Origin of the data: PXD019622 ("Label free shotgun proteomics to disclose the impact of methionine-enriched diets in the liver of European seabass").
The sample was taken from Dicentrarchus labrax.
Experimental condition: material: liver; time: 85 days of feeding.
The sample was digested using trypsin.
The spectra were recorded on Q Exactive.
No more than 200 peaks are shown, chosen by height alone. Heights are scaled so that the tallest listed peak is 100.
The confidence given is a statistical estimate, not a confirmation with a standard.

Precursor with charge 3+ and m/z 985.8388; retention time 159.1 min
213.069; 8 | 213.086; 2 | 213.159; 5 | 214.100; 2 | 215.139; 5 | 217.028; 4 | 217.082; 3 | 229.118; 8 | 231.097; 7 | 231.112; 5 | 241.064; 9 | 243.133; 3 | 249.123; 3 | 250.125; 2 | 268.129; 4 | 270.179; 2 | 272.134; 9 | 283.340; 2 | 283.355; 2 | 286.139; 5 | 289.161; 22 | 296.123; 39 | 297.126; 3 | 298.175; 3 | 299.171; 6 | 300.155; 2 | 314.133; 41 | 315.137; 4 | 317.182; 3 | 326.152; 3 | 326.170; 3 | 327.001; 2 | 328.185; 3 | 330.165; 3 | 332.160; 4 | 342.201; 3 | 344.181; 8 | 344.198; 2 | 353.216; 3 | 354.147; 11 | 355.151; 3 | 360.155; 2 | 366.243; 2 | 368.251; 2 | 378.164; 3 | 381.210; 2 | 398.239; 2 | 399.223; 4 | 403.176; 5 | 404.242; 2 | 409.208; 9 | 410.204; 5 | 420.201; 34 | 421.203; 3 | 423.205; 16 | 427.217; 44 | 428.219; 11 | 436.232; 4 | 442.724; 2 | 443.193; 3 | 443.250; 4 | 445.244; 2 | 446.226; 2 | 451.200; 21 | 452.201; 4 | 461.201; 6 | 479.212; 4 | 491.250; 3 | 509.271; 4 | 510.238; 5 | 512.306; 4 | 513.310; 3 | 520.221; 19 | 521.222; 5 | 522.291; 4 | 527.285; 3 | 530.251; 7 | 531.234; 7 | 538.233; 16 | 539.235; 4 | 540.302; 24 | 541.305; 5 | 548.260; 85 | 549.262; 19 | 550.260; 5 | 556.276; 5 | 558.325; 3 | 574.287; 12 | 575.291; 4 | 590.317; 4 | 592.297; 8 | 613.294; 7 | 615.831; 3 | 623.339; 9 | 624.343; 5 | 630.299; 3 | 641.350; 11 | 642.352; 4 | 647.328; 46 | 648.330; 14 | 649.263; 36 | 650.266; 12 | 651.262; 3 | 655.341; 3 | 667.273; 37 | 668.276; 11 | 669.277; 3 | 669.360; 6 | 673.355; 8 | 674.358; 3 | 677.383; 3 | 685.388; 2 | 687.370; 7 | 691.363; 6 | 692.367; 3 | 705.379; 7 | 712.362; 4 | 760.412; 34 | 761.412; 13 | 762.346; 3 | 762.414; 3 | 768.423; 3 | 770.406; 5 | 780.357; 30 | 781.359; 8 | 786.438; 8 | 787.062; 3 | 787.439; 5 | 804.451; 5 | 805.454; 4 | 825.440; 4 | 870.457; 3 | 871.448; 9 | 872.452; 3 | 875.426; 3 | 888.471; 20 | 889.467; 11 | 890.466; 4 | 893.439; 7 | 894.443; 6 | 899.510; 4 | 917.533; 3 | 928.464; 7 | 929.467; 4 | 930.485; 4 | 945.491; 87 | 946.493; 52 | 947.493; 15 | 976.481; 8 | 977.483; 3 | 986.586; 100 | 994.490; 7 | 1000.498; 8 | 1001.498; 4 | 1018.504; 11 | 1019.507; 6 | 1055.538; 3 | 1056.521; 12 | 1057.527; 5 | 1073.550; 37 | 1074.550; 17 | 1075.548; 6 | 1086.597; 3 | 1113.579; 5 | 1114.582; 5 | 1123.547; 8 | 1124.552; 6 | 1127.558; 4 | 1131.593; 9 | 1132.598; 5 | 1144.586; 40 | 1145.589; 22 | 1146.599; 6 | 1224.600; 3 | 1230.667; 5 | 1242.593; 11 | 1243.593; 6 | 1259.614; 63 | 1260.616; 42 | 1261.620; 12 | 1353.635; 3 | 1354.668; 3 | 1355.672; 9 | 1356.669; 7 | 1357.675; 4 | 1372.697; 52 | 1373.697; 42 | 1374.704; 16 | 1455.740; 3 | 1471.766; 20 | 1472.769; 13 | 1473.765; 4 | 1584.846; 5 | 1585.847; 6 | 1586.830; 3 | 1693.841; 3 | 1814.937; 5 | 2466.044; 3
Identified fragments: 213.07 (a2) | 213.09 (TE-H2O internal) | 213.16 (LV internal) | 215.14 (LT internal) | 217.08 (SE internal) | 229.12 (LD internal) | 231.10 (TE internal) | 231.11 (TF-H2O internal) | 241.06 (b2) | 243.13 (EL internal) | 249.12 (TF internal) | 272.13 (y2-NH3) | 289.16 (y2) | 296.12 (PSE-H2O internal) | 297.13 (PSE-H2O internal 13C) | 298.18 (LPS internal) | 299.17 (GQL internal) | 300.16 (LDA internal) | 314.13 (PSE internal) | 315.14 (PSE internal 13C) | 326.15 (a3) | 326.17 (TEL-H2O internal) | 328.19 (VLD internal) | 330.17 (SEL internal) | 342.20 (ELV internal) | 344.18 (TEL internal) | 354.15 (b3) | 355.15 (b3 13C) | 360.16 (FTE-H2O internal) | 378.16 (FTE internal) | 398.24 (GQLV internal) | 399.22 (VLDA internal) | 403.18 (y3-NH3) | 420.20 (y3) | 421.20 (y3 13C) | 423.21 (a4) | 427.22 (LPSE internal) | 428.22 (LPSE internal 13C) | 443.25 (SELL internal) | 451.20 (b4) | 452.20 (b4 13C) | 479.21 (TFTE internal) | 491.25 (FTEL internal) | 510.24 (a5) | 520.22 (b5-H2O) | 521.22 (b5-H2O 13C) | 530.25 (y4-H2O) | 531.23 (y4-NH3) | 538.23 (b5) | 539.24 (b5 13C) | 540.30 (PSELL internal) | 541.31 (PSELL internal 13C) | 548.26 (y4) | 549.26 (y4 13C) | 550.26 (y4 13C2) | 641.35 (PSELLT internal) | 642.35 (PSELLT internal 13C) | 647.33 (y5) | 648.33 (y5 13C) | 649.26 (b6-H2O) | 650.27 (b6-H2O 13C) | 667.27 (b6) | 668.28 (b6 13C) | 669.28 (b6 13C2) | 760.41 (y6) | 761.41 (y6 13C) | 762.35 (b7-H2O) | 762.41 (y6 13C2) | 780.36 (b7) | 781.36 (b7 13C) | 871.45 (y7-NH3) | 872.45 (y7-NH3 13C) | 875.43 (b8-H2O) | 888.47 (y7) | 889.47 (y7 13C) | 890.47 (y7 13C2) | 893.44 (b8) | 894.44 (b8 13C) | 928.46 (y8-NH3) | 929.47 (y8-NH3 13C) | 945.49 (y8) | 946.49 (y8 13C) | 947.49 (y8 13C2) | 976.48 (b9-H2O) | 977.48 (b9-H2O 13C) | 994.49 (b9) | 1056.52 (y9-NH3) | 1057.53 (y9-NH3 13C) | 1073.55 (y9) | 1074.55 (y9 13C) | 1075.55 (y9 13C2) | 1123.55 (b10-H2O) | 1124.55 (b10-H2O 13C) | 1127.56 (y10-NH3) | 1144.59 (y10) | 1145.59 (y10 13C) | 1146.60 (y10 13C2) | 1224.60 (b11-H2O) | 1242.59 (b11) | 1243.59 (b11 13C) | 1259.61 (y11) | 1260.62 (y11 13C) | 1261.62 (y11 13C2) | 1353.64 (b12-H2O) | 1355.67 (y12-NH3) | 1356.67 (y12-NH3 13C) | 1357.68 (y12-NH3 13C2) | 1372.70 (y12) | 1373.70 (y12 13C) | 1374.70 (y12 13C2) | 1471.77 (y13) | 1472.77 (y13 13C) | 1473.77 (y13 13C2) | 1584.85 (y14) | 1585.85 (y14 13C) | 1814.94 (y16)
First choice: C[Pyro-carbamidomethyl]PLPSELLTFTELVLDAQGQLVQMNR (confidence 0.75)